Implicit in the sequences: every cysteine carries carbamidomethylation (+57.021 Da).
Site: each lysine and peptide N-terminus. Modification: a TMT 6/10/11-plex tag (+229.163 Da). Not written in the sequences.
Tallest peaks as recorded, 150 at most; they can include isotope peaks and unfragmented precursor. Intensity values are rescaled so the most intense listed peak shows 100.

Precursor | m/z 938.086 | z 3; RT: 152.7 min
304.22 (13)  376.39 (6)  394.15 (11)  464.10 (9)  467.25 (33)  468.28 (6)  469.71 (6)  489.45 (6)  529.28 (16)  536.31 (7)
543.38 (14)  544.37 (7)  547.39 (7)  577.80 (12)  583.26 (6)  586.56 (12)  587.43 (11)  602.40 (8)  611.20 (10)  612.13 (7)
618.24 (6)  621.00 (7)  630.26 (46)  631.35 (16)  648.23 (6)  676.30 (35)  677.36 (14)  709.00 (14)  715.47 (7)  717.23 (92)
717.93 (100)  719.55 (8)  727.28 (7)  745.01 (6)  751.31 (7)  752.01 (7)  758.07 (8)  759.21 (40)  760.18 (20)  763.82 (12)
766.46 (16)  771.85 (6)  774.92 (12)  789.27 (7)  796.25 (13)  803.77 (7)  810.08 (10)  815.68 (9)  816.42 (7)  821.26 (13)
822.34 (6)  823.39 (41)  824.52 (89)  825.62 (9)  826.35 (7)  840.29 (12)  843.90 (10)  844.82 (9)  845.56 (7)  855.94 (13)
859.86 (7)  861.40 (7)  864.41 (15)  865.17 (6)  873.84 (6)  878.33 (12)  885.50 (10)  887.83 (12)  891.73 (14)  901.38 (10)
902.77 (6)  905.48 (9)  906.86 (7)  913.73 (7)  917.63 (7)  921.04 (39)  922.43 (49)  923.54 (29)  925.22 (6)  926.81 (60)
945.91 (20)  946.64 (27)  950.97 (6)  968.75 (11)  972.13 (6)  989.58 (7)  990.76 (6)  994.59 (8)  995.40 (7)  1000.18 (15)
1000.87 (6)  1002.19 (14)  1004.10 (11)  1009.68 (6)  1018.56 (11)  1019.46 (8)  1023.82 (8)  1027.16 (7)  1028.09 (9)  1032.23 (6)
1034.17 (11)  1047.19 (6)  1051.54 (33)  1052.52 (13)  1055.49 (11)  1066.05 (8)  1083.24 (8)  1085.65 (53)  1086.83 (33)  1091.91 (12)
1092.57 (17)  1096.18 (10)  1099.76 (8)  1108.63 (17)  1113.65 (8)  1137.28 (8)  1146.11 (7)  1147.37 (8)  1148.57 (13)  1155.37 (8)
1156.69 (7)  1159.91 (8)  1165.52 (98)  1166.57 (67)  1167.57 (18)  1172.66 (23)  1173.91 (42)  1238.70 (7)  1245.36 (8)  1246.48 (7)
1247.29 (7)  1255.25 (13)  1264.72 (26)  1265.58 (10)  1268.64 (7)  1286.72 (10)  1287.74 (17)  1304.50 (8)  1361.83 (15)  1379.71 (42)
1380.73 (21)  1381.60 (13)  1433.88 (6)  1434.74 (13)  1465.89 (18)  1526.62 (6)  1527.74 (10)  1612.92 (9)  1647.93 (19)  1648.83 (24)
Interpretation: ANNFFDFSNFDVNEYEYYER, 0.99
Mods: only the fixed ones | Molecular formula: C127[13C]4H171N28[15N]O41 | Monoisotopic mass: 2811.2292 Da | Intensity explained: 50% | Bond coverage: 15 of 19 | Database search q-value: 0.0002 | From protein: protein-tyrosine-phosphatase (PAPYR_5070, A0ABQ8UNW3) | Protein's organism: Paratrimastix pyriformis
Peak assignments: 304.22 is y2, 467.25 is y3, 630.26 is y4, 759.21 is y5, 922.43 is y6, 1051.54 is y7, 1165.52 is y8, 1264.72 is y9, 1379.71 is y10, 1526.62 is y11, 763.82 is y11 2+, 821.26 is y12 2+, 864.41 is y13 2+, 529.28 is b3, 676.30 is b4, 823.39 is b5, 1085.65 is b7, 1172.66 is b8, 1286.72 is b9, 1433.88 is b10, 717.23 is b10 2+, 774.92 is b11 2+, 1647.93 is b12, 824.52 is b12 2+, 945.91 is b14 2+, 1091.91 is b16 2+, 1173.91 is b17 2+, 1255.25 is b18 2+, 905.48 is y6-NH3, 1148.57 is y8-NH3, 1268.64 is b9-H2O, 1018.56 is b15-H2O 2+, 1083.24 is b16-H2O 2+, 468.28 is y3 isotope, 631.35 is y4 isotope, 677.36 is b4 isotope, 760.18 is y5 isotope, 923.54 is y6 isotope, 1052.52 is y7 isotope, 1086.83 is b7 isotope, 1166.57 is y8 isotope, 1265.58 is y9 isotope, 1380.73 is y10 isotope

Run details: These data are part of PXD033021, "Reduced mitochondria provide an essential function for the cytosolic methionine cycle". Source organism: Paratrimastix pyriformis. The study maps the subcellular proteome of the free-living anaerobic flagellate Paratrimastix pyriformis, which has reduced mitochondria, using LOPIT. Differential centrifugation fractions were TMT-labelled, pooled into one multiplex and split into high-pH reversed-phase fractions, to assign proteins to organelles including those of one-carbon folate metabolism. Conditions of this sample: material: cells; tmt channels: differential centrifugation subcellular fractions (LOPIT). Protease: trypsin. Mass spectrometer Orbitrap Fusion, fragmentation CID. Fragment masses are of low resolution, good to about 0.5 m/z.